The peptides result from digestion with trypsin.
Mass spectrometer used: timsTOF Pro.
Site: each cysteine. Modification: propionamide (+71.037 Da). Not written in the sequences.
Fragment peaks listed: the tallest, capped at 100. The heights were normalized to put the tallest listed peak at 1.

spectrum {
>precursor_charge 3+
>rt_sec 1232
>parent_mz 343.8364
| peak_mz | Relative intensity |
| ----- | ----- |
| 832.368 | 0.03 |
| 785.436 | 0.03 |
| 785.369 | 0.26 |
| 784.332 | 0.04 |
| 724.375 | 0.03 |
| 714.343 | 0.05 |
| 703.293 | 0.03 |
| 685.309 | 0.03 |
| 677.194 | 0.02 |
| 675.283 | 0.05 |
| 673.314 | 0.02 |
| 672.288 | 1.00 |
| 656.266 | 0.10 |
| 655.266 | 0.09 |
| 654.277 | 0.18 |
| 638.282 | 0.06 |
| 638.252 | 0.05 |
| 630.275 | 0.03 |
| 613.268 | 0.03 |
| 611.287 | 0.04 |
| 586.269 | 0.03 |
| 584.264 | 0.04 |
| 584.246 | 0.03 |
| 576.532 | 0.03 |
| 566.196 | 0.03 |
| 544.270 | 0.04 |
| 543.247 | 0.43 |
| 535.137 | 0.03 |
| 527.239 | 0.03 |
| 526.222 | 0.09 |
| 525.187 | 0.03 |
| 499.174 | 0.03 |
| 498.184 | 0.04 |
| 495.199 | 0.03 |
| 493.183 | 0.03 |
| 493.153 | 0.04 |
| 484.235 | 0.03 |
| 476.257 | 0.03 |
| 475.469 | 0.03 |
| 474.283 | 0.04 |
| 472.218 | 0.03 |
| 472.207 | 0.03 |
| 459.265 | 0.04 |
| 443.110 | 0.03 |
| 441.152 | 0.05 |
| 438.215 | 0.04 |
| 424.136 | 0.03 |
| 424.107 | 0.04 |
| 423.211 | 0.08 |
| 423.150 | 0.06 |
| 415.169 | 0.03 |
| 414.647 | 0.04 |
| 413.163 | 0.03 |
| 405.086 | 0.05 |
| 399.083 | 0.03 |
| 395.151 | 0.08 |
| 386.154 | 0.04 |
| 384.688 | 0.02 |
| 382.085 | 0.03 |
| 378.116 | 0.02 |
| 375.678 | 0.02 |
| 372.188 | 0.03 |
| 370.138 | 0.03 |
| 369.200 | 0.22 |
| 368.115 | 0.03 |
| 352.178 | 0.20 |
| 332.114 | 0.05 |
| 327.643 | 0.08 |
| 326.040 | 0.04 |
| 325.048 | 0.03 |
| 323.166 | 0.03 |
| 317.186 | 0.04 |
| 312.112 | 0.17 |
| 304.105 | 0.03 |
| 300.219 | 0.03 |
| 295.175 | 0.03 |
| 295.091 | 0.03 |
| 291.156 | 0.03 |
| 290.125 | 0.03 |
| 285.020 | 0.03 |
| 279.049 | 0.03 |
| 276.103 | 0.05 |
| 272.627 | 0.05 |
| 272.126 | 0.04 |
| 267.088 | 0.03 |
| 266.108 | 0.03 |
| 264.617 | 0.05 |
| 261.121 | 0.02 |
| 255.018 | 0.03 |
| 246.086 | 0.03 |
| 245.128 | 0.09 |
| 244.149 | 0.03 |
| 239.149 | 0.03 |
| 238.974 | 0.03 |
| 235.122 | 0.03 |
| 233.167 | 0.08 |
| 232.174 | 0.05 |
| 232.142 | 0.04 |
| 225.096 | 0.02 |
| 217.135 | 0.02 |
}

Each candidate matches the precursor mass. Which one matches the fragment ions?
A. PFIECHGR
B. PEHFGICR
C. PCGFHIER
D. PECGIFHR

Answer: A
Per candidate, the matched b and y ions number 7 for A, 0 for B, 0 for C and 0 for D.

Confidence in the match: 98%
Fragment matches: [(217.135, "a2"), (232.142, "y2"), (245.128, "b2"), (272.126, "y4++"), (312.112, "int CH"), (327.643, "y5-H2O++"), (352.178, "y3-NH3"), (369.200, "y3"), (441.152, "int ECH"), (526.222, "y4-NH3"), (543.247, "y4"), (654.277, "y5-H2O"), (655.266, "y5-NH3"), (672.288, "y5"), (785.369, "y6")]